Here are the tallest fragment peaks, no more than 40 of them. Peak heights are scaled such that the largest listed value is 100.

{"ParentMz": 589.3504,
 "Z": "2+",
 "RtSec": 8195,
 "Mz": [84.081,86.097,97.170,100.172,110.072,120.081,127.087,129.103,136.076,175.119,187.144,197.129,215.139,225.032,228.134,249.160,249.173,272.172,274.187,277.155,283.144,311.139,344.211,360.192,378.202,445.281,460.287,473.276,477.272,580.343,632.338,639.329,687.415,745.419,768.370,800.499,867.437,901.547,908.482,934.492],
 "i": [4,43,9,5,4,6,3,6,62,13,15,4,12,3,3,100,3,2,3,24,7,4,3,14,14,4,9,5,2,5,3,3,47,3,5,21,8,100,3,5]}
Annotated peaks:
- 175.119: y1
- 274.187: y2
- 460.287: y4
- 687.415: y6
- 344.211: y6^2
- 800.499: y7
- 901.547: y8
- 277.155: b2
- 378.202: b3
- 360.192: b3-H2O
- 473.276: b4-H2O
- 249.160: a2
- 580.343: prec-H2O^2
- 187.144: int(IT-CO)
- 197.129: int(IT-H2O)
- 215.139: int(IT)
- 228.134: int(VQ)
- 86.097: L/I immonium
- 136.076: Y immonium
Rank 1: YITIVQSVVR (prob. 99%)
Modifications: none | Explained intensity: 84% | Bonds covered: 6 of 9 | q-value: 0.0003 | Neutral mass: 1176.686 Da

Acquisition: The sample originates from Drosophila melanogaster. Conditions of this sample: strain: S2R+; material: cells; genotype: control knockdown (lacZ dsRNA). The peptides come from proteins digested with trypsin. Mass spectrometer: Q Exactive Plus. Fragmentation method: HCD.